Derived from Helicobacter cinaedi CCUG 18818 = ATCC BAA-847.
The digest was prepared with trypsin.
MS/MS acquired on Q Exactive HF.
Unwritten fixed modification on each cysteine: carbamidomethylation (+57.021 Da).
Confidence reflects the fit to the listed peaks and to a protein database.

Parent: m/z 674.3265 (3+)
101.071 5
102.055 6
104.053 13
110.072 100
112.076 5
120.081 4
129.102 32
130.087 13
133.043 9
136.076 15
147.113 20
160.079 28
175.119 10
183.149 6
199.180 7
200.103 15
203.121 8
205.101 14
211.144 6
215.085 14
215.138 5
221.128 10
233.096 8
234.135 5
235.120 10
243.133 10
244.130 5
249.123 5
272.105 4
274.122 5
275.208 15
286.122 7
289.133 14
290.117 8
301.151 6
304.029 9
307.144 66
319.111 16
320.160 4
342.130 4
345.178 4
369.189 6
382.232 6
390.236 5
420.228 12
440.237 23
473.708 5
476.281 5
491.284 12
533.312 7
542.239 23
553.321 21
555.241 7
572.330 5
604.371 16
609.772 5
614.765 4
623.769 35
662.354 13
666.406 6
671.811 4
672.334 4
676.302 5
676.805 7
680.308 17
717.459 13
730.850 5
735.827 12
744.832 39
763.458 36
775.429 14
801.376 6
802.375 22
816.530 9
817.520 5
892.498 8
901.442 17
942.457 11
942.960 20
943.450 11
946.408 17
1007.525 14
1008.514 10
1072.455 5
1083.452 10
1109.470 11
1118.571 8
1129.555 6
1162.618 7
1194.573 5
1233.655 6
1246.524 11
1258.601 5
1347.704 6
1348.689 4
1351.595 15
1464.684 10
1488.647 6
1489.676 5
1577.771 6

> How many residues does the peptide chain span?
16 amino acid residues.

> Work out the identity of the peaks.
| m/z | ion |
|---|---|
| 147.113 | y(1)+ |
| 307.144 | y(2)+ |
| 420.228 | y(3)+ |
| 533.312 | y(4)+ |
| 662.354 | y(5)+ |
| 775.429 | y(6)+ |
| 942.457 | y(15)++ |
| 235.120 | b(2)+ |
| 542.239 | b(9)++ |
| 1246.524 | b(10)+ |
| 623.769 | b(10)++ |
| 680.308 | b(11)++ |
| 1488.647 | b(12)+ |
| 744.832 | b(12)++ |
| 801.376 | b(13)++ |
| 129.102 | y(1)-H2O+ |
| 130.087 | y(1)-NH3+ |
| 290.117 | y(2)-NH3+ |
| 614.765 | b(10)-H2O++ |
| 735.827 | b(12)-H2O++ |
| 369.189 | internal PDR |
| 102.055 | Imm-E |
| 104.053 | Imm-M |
| 110.072 | Imm-H |
| 133.043 | Imm-C(cam) |
| 136.076 | Imm-Y |
| 942.960 | y(15)++ iso1 |

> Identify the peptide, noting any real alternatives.
1. HPDRPYAMDYIELICK (confidence 99%)
Apparently also in the isolation window: KCGLIDDVIDEPLIGAHR [z=3] - y(1)+ 175.119, b(2)+ 289.133, y(4)+ 440.237, y(5)+ 553.321, y(6)+ 666.406, y(7)+ 763.458, b(7)+ 802.375, y(8)+ 892.498, b(8)+ 901.442, y(9)+ 1007.525, b(10)+ 1129.555, b(11)+ 1258.601